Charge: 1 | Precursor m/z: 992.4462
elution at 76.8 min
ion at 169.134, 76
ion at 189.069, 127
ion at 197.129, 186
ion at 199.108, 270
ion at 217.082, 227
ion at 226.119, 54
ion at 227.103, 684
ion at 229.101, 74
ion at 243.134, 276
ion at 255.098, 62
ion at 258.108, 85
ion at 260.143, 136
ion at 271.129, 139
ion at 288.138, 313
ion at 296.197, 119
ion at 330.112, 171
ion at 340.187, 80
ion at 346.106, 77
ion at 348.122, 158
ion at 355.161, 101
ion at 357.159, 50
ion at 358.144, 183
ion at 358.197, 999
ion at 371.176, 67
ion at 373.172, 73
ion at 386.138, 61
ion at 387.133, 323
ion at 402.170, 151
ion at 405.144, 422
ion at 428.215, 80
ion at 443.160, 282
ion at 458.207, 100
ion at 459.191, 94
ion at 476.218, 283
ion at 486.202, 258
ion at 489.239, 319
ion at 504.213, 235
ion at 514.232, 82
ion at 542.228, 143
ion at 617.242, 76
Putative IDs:
1. SEMGVMPEI (0.99)
Modifications: none; Theoretical neutral mass: 991.4355 Da; Error: +3.5 ppm; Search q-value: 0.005; Organism: Homo sapiens; Stretches of unproven order: S1-E2, P7-I9
Annotation:
ion at 169.134, 76 = unassigned
ion at 189.069, 127 = unassigned
ion at 197.129, 186 = unassigned
ion at 199.108, 270 = unassigned
ion at 217.082, 227 = b2
ion at 226.119, 54 = unassigned
ion at 227.103, 684 = unassigned
ion at 229.101, 74 = unassigned
ion at 243.134, 276 = y2-18
ion at 255.098, 62 = unassigned
ion at 258.108, 85 = unassigned
ion at 260.143, 136 = unassigned
ion at 271.129, 139 = unassigned
ion at 288.138, 313 = internal MGV
ion at 296.197, 119 = unassigned
ion at 330.112, 171 = unassigned
ion at 340.187, 80 = y3-18
ion at 346.106, 77 = unassigned
ion at 348.122, 158 = b3
ion at 355.161, 101 = unassigned
ion at 357.159, 50 = unassigned
ion at 358.144, 183 = internal MPE
ion at 358.197, 999 = y3
ion at 371.176, 67 = unassigned
ion at 373.172, 73 = unassigned
ion at 386.138, 61 = unassigned
ion at 387.133, 323 = b4-18
ion at 402.170, 151 = unassigned
ion at 405.144, 422 = b4
ion at 428.215, 80 = unassigned
ion at 443.160, 282 = unassigned
ion at 458.207, 100 = unassigned
ion at 459.191, 94 = unassigned
ion at 476.218, 283 = a5
ion at 486.202, 258 = b5-18
ion at 489.239, 319 = y4
ion at 504.213, 235 = b5
ion at 514.232, 82 = unassigned
ion at 542.228, 143 = unassigned
ion at 617.242, 76 = b6-18

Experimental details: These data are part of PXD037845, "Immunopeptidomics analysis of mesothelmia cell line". Sample origin: Homo sapiens. Protease: none. Acquisition was done on Orbitrap Fusion.